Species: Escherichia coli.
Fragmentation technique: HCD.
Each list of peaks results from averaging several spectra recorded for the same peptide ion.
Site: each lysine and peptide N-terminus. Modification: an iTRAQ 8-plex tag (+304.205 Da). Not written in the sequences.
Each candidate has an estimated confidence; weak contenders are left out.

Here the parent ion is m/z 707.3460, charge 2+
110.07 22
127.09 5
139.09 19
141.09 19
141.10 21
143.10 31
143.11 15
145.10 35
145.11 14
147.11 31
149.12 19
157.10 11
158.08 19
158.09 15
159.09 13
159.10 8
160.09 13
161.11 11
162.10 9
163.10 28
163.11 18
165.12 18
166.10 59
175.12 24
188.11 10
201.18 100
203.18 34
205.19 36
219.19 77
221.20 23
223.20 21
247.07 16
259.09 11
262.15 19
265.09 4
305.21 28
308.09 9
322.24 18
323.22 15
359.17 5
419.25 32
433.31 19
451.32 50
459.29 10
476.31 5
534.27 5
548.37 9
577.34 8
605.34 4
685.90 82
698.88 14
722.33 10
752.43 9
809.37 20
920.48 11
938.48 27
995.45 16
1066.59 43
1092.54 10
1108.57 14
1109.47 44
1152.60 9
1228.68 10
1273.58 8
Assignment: NWSGMSASGGR, fairly high, 90%
Share of listed intensity explained: 13%; Source protein: Mechanosensing system component YbdG (ybdG, P0AAT4); Location: 251-261; Protein's organism: Escherichia coli; Residues whose order the peaks leave open: G4-M5, S6-G10
Peak identities:
110.07 22 unknown
127.09 5 unknown
139.09 19 unknown
141.09 19 unknown
141.10 21 unknown
143.10 31 unknown
143.11 15 unknown
145.10 35 unknown
145.11 14 unknown
147.11 31 unknown
149.12 19 unknown
157.10 11 unknown
158.08 19 unknown
158.09 15 y1-NH3
159.09 13 W immonium
159.10 8 unknown
160.09 13 unknown
161.11 11 unknown
162.10 9 unknown
163.10 28 unknown
163.11 18 unknown
165.12 18 unknown
166.10 59 unknown
175.12 24 y1
188.11 10 unknown
201.18 100 unknown
203.18 34 unknown
205.19 36 unknown
219.19 77 unknown
221.20 23 unknown
223.20 21 unknown
247.07 16 unknown
259.09 11 unknown
262.15 19 unknown
265.09 4 unknown
305.21 28 cleaved tag
308.09 9 unknown
322.24 18 unknown
323.22 15 unknown
359.17 5 y4-NH3
419.25 32 b1
433.31 19 unknown
451.32 50 unknown
459.29 10 unknown
476.31 5 unknown
534.27 5 y6
548.37 9 unknown
577.34 8 a2
605.34 4 b2
685.90 82 unknown
698.88 14 unknown
722.33 10 y8
752.43 9 unknown
809.37 20 y9
920.48 11 unknown
938.48 27 unknown
995.45 16 y10
1066.59 43 unknown
1092.54 10 unknown
1108.57 14 unknown
1109.47 44 unknown
1152.60 9 unknown
1228.68 10 unknown
1273.58 8 unknown